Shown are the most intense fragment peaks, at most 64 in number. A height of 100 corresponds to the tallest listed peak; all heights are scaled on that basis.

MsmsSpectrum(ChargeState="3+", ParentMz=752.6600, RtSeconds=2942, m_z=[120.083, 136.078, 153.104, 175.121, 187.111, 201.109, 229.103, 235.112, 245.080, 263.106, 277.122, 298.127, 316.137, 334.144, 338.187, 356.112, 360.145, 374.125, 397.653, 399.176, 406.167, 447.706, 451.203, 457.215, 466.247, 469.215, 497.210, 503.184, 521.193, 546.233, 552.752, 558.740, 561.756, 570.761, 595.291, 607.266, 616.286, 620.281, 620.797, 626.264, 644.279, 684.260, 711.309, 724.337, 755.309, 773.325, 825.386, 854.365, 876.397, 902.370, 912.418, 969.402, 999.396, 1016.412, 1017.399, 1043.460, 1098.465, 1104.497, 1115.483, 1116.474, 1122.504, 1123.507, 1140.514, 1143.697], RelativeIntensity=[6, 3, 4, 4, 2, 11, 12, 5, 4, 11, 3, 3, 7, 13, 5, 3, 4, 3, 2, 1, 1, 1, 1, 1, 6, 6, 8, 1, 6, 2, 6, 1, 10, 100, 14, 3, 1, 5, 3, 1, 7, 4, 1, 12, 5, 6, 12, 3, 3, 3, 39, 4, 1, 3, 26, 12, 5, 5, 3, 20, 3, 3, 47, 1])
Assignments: {"F immonium": 120.08, "Y immonium": 136.08, "y1": 175.12, "internal PM-CO": 201.11, "internal PM": 229.10, "a2": 235.11, "internal ED": 245.08, "b2": 263.11, "internal FQ[+0.9840]": 277.12, "b3-H2O": 316.14, "b3": 334.14, "y2": 338.19, "internal Q[+0.9840]ED-H2O": 356.11, "internal TEE": 360.15, "internal Q[+0.9840]ED": 374.13, "internal FQ[+0.9840]E": 406.17, "y7-H2O^2": 447.71, "y3": 466.25, "a4": 469.22, "b4": 497.21, "internal FQ[+0.9840]ED": 521.19, "internal PMSTE": 546.23, "y9-H2O^2": 561.76, "y9^2": 570.76, "y4": 595.29, "a5": 616.29, "b5-H2O": 626.26, "b5": 644.28, "y5": 724.34, "b6-H2O": 755.31, "b6": 773.33, "y6": 825.39, "b7": 902.37, "y7": 912.42, "b8-H2O": 999.40, "b8": 1017.40, "y8": 1043.46, "b9-H2O": 1098.47, "b9": 1116.47, "y9-H2O": 1122.50, "y9-H2O iso1": 1123.51, "y9": 1140.51}
Leading candidate: FDAYFQ[+0.9840]EDVPMSTEEQYR (99%)
Monoisotopic mass: 2254.9365 Da
Precursor mass error: +9.6 ppm
Intensity explained: 88%
Backbone bonds with an ion: 16 of 17
Protein match: EF-hand domain-containing protein 1 (EFHC1, Q5JVL4)

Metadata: Biological source: Homo sapiens. Digested with trypsin. Precursor fragmentation: HCD.